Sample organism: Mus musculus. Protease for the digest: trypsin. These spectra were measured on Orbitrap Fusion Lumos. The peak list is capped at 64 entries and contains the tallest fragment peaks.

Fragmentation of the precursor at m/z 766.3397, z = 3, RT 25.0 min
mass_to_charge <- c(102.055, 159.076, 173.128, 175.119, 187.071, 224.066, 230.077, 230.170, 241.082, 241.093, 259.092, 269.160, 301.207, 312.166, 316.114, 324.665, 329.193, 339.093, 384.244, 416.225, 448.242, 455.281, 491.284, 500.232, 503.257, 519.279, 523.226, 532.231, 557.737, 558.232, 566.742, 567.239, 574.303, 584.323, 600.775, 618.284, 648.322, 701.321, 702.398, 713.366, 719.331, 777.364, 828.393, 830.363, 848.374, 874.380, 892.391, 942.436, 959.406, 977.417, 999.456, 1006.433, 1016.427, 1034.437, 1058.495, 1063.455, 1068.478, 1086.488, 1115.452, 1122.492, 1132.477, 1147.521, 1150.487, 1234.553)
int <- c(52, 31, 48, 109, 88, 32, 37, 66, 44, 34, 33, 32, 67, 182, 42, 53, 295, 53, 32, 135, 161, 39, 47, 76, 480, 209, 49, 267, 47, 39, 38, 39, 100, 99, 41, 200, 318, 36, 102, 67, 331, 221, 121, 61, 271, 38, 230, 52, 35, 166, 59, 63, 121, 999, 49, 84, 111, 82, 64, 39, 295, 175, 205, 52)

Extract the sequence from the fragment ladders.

Precursor neutral mass is 2295.997 Da (m/z 766.3397, charge state 3+).

y fragments, read from the C-terminus, starting with one water and one proton (19.018):
y1 175.119: +156.101 = R
y3 329.193: +154.074 = a gap that could be G + P
y4 416.225: +87.032 = S
y5 503.257: +87.032 = S
y6 618.284: +115.027 = D
y7 719.331: +101.047 = T
y8 848.374: +129.043 = E
y9 977.417: +129.043 = E
y10 1034.437: +57.020 = G
y11 1147.521: +113.084 = L/I
y12 1234.553: +87.032 = S
Remainder from the last y ion to MH+: 1062.45 = a gap that this step does not resolve

b series, reading in from the N-terminus, initial value a proton (1.007):
b1 301.207: +300.200 = A with the terminal +229.16
b2 448.242: +147.035 = M(+15.99)
b3 519.279: +71.037 = A
b4 648.322: +129.043 = E
b5 777.364: +129.042 = E
b6 892.391: +115.027 = D
b7 1006.433: +114.042 = N
b8 1063.455: +57.022 = G
b9 1150.487: +87.032 = S

Putting the steps together: (tmt)-AM(ox)AEEDNGSLGEETDSS<154.074>R. This is not a full sequence. Mass does not tell L from I, so L stands for either.

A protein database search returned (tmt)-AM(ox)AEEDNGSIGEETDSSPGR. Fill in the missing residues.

154.074 Da is PG, whose residues add up to 154.074.
Calculated mass 2295.996 Da; observed 2295.997 Da.

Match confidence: 0.99
Peaks accounted for:
175.119 → y1 +R
329.193 → y3 +PG
416.225 → y4 +S
503.257 → y5 +S
618.284 → y6 +D
719.331 → y7 +T
848.374 → y8 +E
977.417 → y9 +E
1034.437 → y10 +G
1147.521 → y11 +I
1234.553 → y12 +S
301.207 → b1 +(tmt)-A
448.242 → b2 +M(ox)
519.279 → b3 +A
648.322 → b4 +E
777.364 → b5 +E
892.391 → b6 +D
1006.433 → b7 +N
1063.455 → b8 +G
1150.487 → b9 +S
312.166 → y3-NH3
701.321 → y7-H2O
830.363 → y8-H2O
959.406 → y9-H2O
1016.427 → y10-H2O
384.244 → b2-CH4SO
455.281 → b3-CH4SO
584.323 → b4-CH4SO
713.366 → b5-CH4SO
828.393 → b6-CH4SO
874.380 → b6-H2O
942.436 → b7-CH4SO
999.456 → b8-CH4SO
1086.488 → b9-CH4SO
1132.477 → b9-H2O
491.284 → a3
1122.492 → a9
159.076 → internal-GE-CO
187.071 → internal-GE
230.077 → internal-DN
241.082 → internal-EE-H2O
259.092 → internal-EE
316.114 → internal-GEE
102.055 → immonium E
230.170 → tag ion